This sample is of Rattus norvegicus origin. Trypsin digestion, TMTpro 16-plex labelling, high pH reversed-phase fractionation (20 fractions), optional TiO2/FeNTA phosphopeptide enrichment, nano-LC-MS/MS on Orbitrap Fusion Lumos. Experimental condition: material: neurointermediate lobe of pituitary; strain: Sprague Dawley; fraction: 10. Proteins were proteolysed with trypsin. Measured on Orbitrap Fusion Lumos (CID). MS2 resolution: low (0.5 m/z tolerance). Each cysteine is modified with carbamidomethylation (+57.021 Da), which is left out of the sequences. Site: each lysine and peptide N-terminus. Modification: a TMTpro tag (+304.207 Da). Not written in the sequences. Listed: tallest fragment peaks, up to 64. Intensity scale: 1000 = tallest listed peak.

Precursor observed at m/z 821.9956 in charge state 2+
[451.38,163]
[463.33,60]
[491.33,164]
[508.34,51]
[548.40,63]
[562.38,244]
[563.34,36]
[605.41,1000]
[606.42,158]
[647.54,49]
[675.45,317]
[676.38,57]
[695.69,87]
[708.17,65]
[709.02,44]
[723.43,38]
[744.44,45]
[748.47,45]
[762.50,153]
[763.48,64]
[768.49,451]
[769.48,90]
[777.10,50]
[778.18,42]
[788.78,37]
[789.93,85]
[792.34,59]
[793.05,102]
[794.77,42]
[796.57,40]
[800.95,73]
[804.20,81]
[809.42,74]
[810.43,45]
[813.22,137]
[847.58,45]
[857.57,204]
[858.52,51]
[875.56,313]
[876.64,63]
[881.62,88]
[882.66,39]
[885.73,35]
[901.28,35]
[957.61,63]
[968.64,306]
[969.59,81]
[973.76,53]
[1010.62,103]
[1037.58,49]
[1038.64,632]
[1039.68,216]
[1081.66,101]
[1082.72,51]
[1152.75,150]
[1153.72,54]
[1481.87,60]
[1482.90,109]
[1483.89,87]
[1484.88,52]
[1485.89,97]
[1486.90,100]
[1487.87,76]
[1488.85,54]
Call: WAISLYPGK (high)
Formula: C67[13C]14H125N13[15N]4O18
Precursor error: +1.6 ppm
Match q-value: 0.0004
Order not fixed by the main ion series: none
Peak identities:
- 451.38: y1
- 463.33: a1
- 491.33: b1
- 508.34: y2
- 562.38: b2
- 563.34: b2 M+1
- 605.41: y3
- 606.42: y3 M+1
- 647.54: a3
- 675.45: b3
- 676.38: b3 M+1
- 744.44: b4-H2O
- 762.50: b4
- 763.48: b4 M+1
- 768.49: y4
- 769.48: y4 M+1
- 813.22: precursor-H2O²⁺
- 847.58: a5
- 857.57: b5-H2O
- 858.52: b5-H2O M+1
- 875.56: b5
- 876.64: b5 M+1
- 881.62: y5
- 882.66: y5 M+1
- 968.64: y6
- 969.59: y6 M+1
- 1010.62: a6
- 1038.64: b6
- 1039.68: b6 M+1
- 1081.66: y7
- 1082.72: y7 M+1
- 1152.75: y8
- 1153.72: y8 M+1